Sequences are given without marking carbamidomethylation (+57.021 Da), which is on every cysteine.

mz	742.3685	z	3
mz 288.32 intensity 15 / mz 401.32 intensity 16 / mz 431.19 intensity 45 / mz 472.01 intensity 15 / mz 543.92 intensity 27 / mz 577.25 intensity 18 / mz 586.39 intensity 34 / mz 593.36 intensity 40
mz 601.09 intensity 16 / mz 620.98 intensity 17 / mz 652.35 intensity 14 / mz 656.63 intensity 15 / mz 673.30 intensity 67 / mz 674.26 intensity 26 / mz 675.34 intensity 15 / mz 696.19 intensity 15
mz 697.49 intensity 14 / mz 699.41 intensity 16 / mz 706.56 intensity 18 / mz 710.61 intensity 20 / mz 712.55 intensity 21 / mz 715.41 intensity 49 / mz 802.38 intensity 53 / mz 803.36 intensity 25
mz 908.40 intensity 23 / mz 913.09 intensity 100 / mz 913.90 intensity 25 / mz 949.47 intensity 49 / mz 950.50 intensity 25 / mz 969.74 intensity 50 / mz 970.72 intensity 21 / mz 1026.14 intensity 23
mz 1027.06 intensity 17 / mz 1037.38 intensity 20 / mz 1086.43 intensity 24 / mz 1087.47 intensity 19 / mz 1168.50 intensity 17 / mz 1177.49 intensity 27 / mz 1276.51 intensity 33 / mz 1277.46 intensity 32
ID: YPVLQTEEGCVFESNAILR, probability 99%
Precursor mass error: +0.1 ppm | Explained intensity: 52% | Cleavages seen: 8 of 18 | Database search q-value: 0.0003 | Precursor neutral mass: 2224.084 Da | Order taken from the database: Y1-C10, N15-A16
Fragment annotation: b16(2+) at 913.09, y6 at 673.30, y7 at 802.38, b17(2+) at 969.74, y8 at 949.47, y5 at 586.39, b11 at 1276.51, b11 iso1 at 1277.46, b10 at 1177.49, y6 iso1 at 674.26, y8 iso1 at 950.50, y7 iso1 at 803.36, b18(2+) at 1026.14, b12(2+) at 712.55, y3 at 401.32

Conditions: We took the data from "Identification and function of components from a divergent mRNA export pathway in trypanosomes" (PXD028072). Biological source: Trypanosoma cruzi Dm28c. Sample details: strain: Dm28c; treatment: pull-down bait TcSub2. Enzyme: trypsin. Recorded on LTQ Orbitrap XL ETD. Fragments were measured at unit resolution, so match them within 0.5 m/z.